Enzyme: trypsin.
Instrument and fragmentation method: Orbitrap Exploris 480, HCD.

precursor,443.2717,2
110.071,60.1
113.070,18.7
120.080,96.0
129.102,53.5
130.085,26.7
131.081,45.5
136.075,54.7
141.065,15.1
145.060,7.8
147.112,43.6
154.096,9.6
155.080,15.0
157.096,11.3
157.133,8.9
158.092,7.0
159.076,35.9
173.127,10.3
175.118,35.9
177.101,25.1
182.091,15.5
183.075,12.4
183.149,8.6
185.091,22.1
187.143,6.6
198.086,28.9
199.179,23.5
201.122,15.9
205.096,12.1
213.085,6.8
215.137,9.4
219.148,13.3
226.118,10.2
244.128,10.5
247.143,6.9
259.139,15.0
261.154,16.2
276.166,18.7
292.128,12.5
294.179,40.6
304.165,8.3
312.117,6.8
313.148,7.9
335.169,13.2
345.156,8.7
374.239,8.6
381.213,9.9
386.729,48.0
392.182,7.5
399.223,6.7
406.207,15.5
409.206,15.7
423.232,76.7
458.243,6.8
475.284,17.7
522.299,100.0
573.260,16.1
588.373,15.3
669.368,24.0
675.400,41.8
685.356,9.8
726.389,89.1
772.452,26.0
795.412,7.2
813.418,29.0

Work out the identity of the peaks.
129.10: y1-H2O
130.09: y1-NH3
147.11: y1
183.15: a2
244.13: y2-NH3
261.15: y2
374.24: y3
386.73: y7^2
475.28: y4
588.37: y5
675.40: y6
772.45: y7

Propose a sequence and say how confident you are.
IPSITLNK (very high, 99%)
Another precursor seems to contribute: ASGFVFTR, 2+, precursor 442.73. Ions: b2 159.08, y1 175.12, y2 276.17, y3 423.23, y4 522.30, y5 669.37, y6 726.39, y7 813.42